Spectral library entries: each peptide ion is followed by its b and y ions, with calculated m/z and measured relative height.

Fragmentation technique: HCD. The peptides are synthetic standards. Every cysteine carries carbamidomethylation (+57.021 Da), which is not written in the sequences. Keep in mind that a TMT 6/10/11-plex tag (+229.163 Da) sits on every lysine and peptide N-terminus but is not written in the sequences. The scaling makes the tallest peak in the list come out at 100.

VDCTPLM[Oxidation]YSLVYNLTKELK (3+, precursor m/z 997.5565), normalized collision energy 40
329.239;30 "b1+"
376.276;57 "y1+"
444.266;84 "b2+"
488.334;11 "y4++"
489.360;33 "y2+"
538.858;9 "y5++"
595.400;8 "y6++"
604.296;40 "b3+"
618.402;26 "y3+"
652.421;10 "y7++"
705.344;100 "b4+"
733.953;14 "y8++"
783.487;6 "y9++"
802.397;4 "b5+"
840.029;5 "y10++"
883.545;5 "y11++"
915.481;56 "b6+"
965.077;3 "y12++"
975.660;20 "y4+"
1062.516;14 "b7+"
1076.708;30 "y5+"
1189.792;13 "y6+"
1303.835;22 "y7+"
1466.898;19 "y8+"
1565.967;6 "y9+"
1679.051;2 "y10+"
1766.083;3 "y11+"

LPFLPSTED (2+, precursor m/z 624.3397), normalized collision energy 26
134.045;1 "y1+"
263.087;3 "y2+"
343.254;8 "b1+"
364.135;3 "y3+"
548.220;30 "y5+"
587.375;13 "b3+"
661.304;3 "y6+"
700.460;100 "b4+"
884.544;11 "b6+"
985.592;11 "b7+"

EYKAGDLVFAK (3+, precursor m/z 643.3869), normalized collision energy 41
359.213;16 "b1+"
376.276;23 "y1+"
440.271;6 "b3++"
447.313;21 "y2+"
475.789;3 "b4++"
504.300;4 "b5++"
522.276;7 "b2+"
561.813;100 "b6++"
594.381;29 "y3+"
618.355;24 "b7++"
667.890;16 "b8++"
693.450;10 "y4+"
703.942;2 "y9++"
741.424;5 "b9++"
776.942;2 "b10++"
785.474;5 "y10++"
806.534;14 "y5+"
879.534;2 "b3+"
921.561;2 "y6+"
978.582;5 "y7+"
1049.619;6 "y8+"
1122.620;12 "b6+"
1235.704;4 "b7+"
1334.772;3 "b8+"

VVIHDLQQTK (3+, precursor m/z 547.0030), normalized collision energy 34
329.239;3 "b1+"
339.729;17 "b4++"
376.276;14 "y1+"
397.242;100 "b5++"
428.307;9 "b2+"
453.784;19 "b6++"
477.323;25 "y2+"
517.813;19 "b7++"
541.391;19 "b3+"
549.809;2 "y7++"
581.843;5 "b8++"
605.382;25 "y3+"
678.450;4 "b4+"
733.441;13 "y4+"
793.477;7 "b5+"
846.525;4 "y5+"
906.561;2 "b6+"
961.552;3 "y6+"